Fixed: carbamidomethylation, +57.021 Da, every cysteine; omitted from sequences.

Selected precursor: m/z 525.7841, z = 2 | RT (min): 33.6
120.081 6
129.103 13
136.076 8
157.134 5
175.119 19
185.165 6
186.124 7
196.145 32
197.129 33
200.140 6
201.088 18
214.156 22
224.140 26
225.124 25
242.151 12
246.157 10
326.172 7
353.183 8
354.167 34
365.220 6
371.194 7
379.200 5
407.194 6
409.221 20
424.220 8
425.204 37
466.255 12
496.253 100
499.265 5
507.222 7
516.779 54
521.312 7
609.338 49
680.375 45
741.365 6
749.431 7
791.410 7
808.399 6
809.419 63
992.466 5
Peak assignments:
- y1+ +R, 175.119
- y2+ +A, 246.157
- y3+ +Y, 409.221
- y4+ +S, 496.253
- y5+ +L, 609.338
- y6+ +A, 680.375
- y7+ +E, 809.419
- b2+ +QL, 242.151
- b3+ +E, 371.194
- y7-H2O+, 791.410
- b2-H2O+, 224.140
- b2-NH3+, 225.124
- b3-H2O+, 353.183
- b3-NH3+, 354.167
- b4-H2O+, 424.220
- b4-NH3+, 425.204
- a2+, 214.156
- precursor-H2O++, 516.779
- EA internal, 201.088
- imm Y, 136.076
Proposed sequence: QLEALSYAR
ID confidence: almost certain, 99%
Calculated mass: 1049.5506 Da
Error: +2.9 ppm
Bonds covered: 7 of 8
Precursor neutral mass: 1049.554 Da

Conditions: Sample organism: Homo sapiens. Cleavage enzyme: trypsin. Peptides were fragmented with HCD.